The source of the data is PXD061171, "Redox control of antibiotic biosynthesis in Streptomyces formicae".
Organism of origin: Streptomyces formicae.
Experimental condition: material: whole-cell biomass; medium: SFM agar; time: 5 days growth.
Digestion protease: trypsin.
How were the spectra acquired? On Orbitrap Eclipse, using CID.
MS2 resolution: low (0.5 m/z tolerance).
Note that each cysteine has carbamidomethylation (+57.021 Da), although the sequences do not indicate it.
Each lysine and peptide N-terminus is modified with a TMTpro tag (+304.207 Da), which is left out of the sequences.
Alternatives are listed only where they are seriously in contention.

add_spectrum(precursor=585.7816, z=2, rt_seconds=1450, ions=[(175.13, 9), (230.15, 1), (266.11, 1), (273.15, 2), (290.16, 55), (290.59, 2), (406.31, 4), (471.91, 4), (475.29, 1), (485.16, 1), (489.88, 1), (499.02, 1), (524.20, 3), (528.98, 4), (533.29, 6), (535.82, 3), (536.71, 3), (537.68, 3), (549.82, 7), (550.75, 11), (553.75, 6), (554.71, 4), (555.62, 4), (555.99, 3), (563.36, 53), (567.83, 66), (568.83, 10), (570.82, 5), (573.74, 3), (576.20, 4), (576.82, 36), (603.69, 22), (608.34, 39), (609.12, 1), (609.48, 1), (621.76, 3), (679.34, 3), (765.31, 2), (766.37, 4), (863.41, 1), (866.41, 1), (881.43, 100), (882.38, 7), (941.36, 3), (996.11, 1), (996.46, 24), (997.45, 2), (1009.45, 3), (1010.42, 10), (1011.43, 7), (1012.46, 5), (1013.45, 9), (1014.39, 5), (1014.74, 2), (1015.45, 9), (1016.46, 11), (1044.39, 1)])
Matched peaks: {"175.13": "y1", "290.16": "y2", "406.31": "b1", "563.36": "y5", "576.82": "precursor-H2O^2", "608.34": "b3", "679.34": "b4", "765.31": "y7", "766.37": "b5", "863.41": "b6-H2O", "881.43": "b6", "882.38": "b6 13C", "996.46": "b7", "997.45": "b7 13C"}
Rank 1: TSDASDDR [firm, 99%]
Elemental formula: C39[13C]7H76N12[15N]2O21
Theoretical neutral mass: 1169.5485 Da
Explained intensity: 57%
Bond coverage: 6 of 7
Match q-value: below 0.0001
Species: Streptomyces formicae
Measured neutral mass: 1169.549 Da
Order not fixed by the main ion series: S2-D3